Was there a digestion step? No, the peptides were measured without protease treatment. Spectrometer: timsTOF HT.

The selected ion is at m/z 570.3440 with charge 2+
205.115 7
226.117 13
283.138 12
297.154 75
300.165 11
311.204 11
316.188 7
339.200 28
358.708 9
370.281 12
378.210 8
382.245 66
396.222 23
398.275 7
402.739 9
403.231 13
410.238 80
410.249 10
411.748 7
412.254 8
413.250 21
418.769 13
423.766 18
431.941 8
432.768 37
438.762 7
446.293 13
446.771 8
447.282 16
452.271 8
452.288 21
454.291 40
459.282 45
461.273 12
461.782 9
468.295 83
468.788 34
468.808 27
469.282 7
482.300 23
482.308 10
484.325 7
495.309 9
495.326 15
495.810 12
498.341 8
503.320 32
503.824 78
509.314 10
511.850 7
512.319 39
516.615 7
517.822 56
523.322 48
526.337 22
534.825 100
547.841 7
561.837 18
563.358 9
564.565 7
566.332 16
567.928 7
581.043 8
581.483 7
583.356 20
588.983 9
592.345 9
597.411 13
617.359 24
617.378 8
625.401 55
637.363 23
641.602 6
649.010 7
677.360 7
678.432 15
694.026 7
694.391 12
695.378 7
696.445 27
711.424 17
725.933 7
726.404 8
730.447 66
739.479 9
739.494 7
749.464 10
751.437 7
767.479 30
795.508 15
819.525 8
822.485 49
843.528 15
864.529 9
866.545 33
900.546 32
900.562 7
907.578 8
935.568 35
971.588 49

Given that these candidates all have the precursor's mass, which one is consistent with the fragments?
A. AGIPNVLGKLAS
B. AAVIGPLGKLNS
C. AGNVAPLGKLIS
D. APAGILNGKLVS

D, that is, APAGILNGKLVS. A count of matched b and y ions gives 4 for A, 6 for B, 3 for C and 19 for D.

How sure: secure
Matched peaks: 205.115 (y2), 226.117 (PAG internal), 297.154 (b4), 300.165 (NGK internal), 339.200 (PAGI internal), 382.245 (a5), 398.275 (GKLV internal), 402.739 (b9-H2O++), 403.231 (b9-NH3++), 410.238 (b5), 411.748 (b9++), 413.250 (LNGK internal), 446.293 (y4), 452.288 (PAGIL internal), 459.282 (b10-H2O++), 468.295 (b10++), 495.326 (a6), 503.320 (y5), 509.314 (b11-NH3++), 517.822 (b11++), 523.322 (b6), 534.825 (y11++), 561.837 (precursor-NH3++), 566.332 (PAGILN internal), 617.359 (y6), 637.363 (b7), 677.360 (b8-NH3), 694.391 (b8), 730.447 (y7), 822.485 (b9), 843.528 (y8), 900.546 (y9), 907.578 (a10), 935.568 (b10), 971.588 (y10)